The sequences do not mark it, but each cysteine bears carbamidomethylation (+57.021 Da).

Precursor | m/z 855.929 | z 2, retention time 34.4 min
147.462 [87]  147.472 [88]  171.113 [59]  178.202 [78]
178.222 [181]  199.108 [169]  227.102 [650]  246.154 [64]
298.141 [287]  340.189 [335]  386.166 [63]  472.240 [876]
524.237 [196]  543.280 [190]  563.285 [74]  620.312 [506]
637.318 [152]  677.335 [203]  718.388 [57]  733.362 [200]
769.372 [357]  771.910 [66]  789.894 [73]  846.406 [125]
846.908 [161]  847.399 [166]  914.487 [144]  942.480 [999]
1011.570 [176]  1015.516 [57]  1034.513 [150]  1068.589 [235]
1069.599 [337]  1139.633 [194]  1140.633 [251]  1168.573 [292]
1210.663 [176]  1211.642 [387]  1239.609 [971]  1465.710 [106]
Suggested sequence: SHPQGLGPPAPEAPELGG
Conf.: strong, 90%
Formula: C75H115N21O25; Theoretical neutral mass: 1709.8373 Da; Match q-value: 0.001; Peptide ends: one end was not made by the enzyme
Fragment assignments: b10 = 942.480; b13 = 1239.609; y5 = 472.240; internal PE = 227.102; b6 = 620.312; y8 = 769.372; internal PEL = 340.189; b12 = 1168.573; internal APE = 298.141; b7 = 677.335; b15(2+) = 733.362; internal PEAPE = 524.237; y6 = 543.280; internal PE-CO = 199.108; internal PEAPEL = 637.318; y11 = 1034.513; a10 = 914.487; b15 = 1465.710; internal PPAPEA = 563.285; b16(2+) = 789.894; internal GL = 171.113

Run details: Conditions of this sample: run type: standard; material: synthetic tryptic peptide pool. Instrument and fragmentation method: Orbitrap Fusion ETD, HCD. The peptides are synthetic standards.